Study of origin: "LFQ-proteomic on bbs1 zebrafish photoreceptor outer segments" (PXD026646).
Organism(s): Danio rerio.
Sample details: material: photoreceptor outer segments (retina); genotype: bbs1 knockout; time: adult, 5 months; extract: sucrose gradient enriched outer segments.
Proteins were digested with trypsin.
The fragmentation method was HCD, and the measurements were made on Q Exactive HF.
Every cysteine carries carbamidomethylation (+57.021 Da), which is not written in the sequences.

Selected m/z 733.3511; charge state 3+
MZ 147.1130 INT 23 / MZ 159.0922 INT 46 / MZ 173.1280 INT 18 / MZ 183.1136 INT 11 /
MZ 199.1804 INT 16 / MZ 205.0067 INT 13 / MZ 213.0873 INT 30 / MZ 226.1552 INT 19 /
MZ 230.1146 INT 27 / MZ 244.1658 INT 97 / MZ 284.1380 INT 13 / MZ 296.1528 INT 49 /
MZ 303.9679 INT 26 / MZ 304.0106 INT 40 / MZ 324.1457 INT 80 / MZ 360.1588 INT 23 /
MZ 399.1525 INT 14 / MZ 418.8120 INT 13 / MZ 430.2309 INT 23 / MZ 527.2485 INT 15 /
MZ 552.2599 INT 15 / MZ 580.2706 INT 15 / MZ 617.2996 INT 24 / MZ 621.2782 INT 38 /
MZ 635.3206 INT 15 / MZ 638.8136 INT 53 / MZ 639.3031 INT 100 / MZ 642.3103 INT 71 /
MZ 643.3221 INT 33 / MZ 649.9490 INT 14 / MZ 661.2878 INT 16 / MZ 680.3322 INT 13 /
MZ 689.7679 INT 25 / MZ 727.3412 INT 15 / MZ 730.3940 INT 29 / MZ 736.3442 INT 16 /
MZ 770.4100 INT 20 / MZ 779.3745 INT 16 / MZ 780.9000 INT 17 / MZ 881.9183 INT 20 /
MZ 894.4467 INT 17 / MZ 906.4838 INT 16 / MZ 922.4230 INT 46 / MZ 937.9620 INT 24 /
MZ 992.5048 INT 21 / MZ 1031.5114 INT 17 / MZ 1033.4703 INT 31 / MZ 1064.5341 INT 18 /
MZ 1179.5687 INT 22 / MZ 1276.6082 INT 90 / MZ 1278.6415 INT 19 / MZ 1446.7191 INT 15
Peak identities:
| m/z | ion |
|---|---|
| 147.11 | y1 |
| 244.17 | y2 |
| 430.23 | y4 |
| 642.31 | y6 |
| 770.41 | y7 |
| 1064.53 | y9 |
| 1179.57 | y10 |
| 1276.61 | y11 |
| 638.81 | y11^2 |
| 937.96 | y16^2 |
| 324.15 | b2 |
| 552.26 | b4 |
| 736.34 | b6 |
| 922.42 | b7 |
| 226.16 | y2-H2O |
| 527.25 | y5-H2O |
| 621.28 | b5-H2O |
| 296.15 | a2 |
| 727.34 | precursor-H2O^3 |
| 213.09 | int PD |
| 284.14 | int PW |
| 360.16 | int PDF |
| 399.15 | int PDGE |
| 635.32 | int PDFFK |
| 159.09 | immonium W |
Assignment: HWLDSPWPDFFKPDGEPK
ID confidence: very high
Other candidates: nothing close
Matched intensity: 58%
Source protein: 2-oxoglutarate dehydrogenase-like, mitochondrial (ogdhl, E7FGK9)
Protein positions: 569-586
Organism: Danio rerio